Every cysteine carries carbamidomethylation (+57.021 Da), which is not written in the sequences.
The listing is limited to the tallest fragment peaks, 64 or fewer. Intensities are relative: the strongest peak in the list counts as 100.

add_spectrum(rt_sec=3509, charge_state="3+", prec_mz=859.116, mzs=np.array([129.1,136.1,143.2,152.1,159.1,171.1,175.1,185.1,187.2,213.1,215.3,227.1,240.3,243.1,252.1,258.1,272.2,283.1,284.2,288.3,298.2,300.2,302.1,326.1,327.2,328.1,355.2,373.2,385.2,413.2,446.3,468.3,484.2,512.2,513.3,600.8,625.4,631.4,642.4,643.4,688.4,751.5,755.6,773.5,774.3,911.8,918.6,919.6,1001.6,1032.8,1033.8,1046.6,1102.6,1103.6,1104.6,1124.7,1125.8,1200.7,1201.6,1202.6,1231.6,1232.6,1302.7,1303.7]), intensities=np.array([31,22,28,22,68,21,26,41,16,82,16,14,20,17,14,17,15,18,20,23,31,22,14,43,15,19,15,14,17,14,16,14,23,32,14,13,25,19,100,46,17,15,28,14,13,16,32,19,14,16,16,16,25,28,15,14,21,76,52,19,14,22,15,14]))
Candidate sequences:
#1 (+26)-EGIWIEKLEHNPGQYIPQELR 90%
Modifications: an acetaldehyde adduct on the N-terminus | Calculated mass: 2574.3231 Da | Bond coverage: 15 of 20 | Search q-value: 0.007 | Protein's organism: Escherichia coli | Neutral mass: 2574.326 Da
Marked peaks: 136.1 [imm(Y)]; 159.1 [imm(W)]; 175.1 [y1]; 185.1 [a2]; 213.1 [b2]; 288.3 [y2]; 298.2 [a3]; 326.1 [b3]; 512.2 [b4]; 513.3 [b4 iso1]; 600.8 [y10(2+)]; 625.4 [b5]; 631.4 [b10(2+)]; 642.4 [y5]; 643.4 [y5 iso1]; 688.4 [b11(2+)]; 755.6 [y6]; 911.8 [y15(2+)]; 918.6 [y7]; 919.6 [y7 iso1]; 1032.8 [y17(2+)]; 1046.6 [y8]; 1103.6 [y9]; 1104.6 [y9 iso1]; 1124.7 [b9]; 1125.8 [y18(2+)]; 1200.7 [y10]; 1201.6 [y10 iso1]

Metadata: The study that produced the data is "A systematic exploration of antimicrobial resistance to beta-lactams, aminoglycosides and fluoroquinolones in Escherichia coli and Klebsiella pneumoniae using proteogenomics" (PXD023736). Organism of origin: Escherichia coli. Conditions of this sample: material: cell pellet; medium: Mueller-Hinton II broth; time: overnight culture. Peptides were generated by digestion with trypsin. Setup: Orbitrap Fusion Lumos, HCD. Fragment m/z values are accurate only to about 0.5.